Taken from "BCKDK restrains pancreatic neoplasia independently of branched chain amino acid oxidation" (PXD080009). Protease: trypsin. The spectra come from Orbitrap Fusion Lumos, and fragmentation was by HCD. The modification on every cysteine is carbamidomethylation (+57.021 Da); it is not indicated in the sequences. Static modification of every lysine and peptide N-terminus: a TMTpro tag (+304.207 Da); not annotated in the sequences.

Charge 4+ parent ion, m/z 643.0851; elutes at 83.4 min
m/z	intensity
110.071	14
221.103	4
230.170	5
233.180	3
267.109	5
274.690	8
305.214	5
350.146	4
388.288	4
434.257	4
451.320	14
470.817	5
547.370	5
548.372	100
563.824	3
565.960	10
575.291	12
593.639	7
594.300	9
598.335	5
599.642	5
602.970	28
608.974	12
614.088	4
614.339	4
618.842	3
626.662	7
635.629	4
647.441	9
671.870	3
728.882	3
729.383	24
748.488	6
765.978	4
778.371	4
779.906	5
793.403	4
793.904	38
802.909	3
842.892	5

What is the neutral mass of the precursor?
Multiplying (m/z − 1.00728) by 4 gives a neutral mass of 2568.311 Da.

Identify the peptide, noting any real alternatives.
EMEKS[Phospho]FDEHTVPK (confidence 0.99)

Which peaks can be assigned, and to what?
548.372 is y2; 793.904 is b8-H3PO4(2+); 729.383 is b7-H3PO4(2+); 110.071 is imm(H); 451.320 is y1; 647.441 is y3; 274.690 is y2(2+); 748.488 is y4; 842.892 is b8(2+); 305.214 is tag ion; 267.109 is int. EH; 598.335 is b5-H3PO4(2+); 778.371 is b7(2+); 434.257 is b1; 563.824 is b4(2+); 671.870 is b6-H3PO4(2+)

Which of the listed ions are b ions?
b1, b4, b7 and b8.

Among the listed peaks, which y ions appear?
y1, y2, y3 and y4.

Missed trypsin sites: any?
1; cleavage was missed after K4.

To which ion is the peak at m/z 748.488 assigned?
The identity of the m/z 748.488 peak is y4: the last 4 residues (TVPK), charge 1+.